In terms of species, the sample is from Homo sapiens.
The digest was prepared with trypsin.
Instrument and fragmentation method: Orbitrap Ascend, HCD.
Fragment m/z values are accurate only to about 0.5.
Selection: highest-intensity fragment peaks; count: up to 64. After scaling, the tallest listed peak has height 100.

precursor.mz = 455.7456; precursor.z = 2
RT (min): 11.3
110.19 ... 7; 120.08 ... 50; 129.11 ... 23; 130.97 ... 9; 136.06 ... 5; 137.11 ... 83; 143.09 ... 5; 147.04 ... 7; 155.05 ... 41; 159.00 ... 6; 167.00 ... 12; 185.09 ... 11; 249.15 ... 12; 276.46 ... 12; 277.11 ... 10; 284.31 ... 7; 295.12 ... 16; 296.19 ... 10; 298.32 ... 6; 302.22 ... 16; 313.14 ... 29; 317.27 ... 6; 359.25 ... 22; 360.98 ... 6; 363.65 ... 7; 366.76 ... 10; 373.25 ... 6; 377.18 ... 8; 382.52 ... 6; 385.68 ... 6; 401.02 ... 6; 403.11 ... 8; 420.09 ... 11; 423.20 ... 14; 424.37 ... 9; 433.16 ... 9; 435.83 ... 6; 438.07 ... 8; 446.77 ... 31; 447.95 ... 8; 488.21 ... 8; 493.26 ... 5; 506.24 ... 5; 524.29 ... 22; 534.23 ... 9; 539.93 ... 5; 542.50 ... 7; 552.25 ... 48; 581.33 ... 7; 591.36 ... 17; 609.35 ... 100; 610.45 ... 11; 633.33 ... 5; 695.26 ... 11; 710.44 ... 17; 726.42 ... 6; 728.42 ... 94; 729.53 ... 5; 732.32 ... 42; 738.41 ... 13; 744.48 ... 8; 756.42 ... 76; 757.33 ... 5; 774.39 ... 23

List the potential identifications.
R[+10.0083]QQEGFK[+8.0142] 0.99

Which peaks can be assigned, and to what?
609.35 [b5], 137.11 [y1-H2O], 756.42 [b6], 120.08 [immonium F], 552.25 [b4], 155.05 [y1], 446.77 [precursor-H2O^2], 524.29 [a4], 359.25 [y3], 591.36 [b5-H2O], 302.22 [y2], 295.12 [b2], 423.20 [b3], 738.41 [b6-H2O], 610.45 [b5 isotope], 277.11 [b2-H2O], 534.23 [b4-H2O], 744.48 [y6], 488.21 [y4], 581.33 [a5], 726.42 [y6-H2O], 757.33 [b6 isotope]

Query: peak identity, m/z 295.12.
m/z 295.12: b2, the first 2 residues (RQ), charge 1+.

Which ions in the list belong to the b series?
b2, b3, b4, b5 and b6.

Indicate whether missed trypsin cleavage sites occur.
The peptide contains none.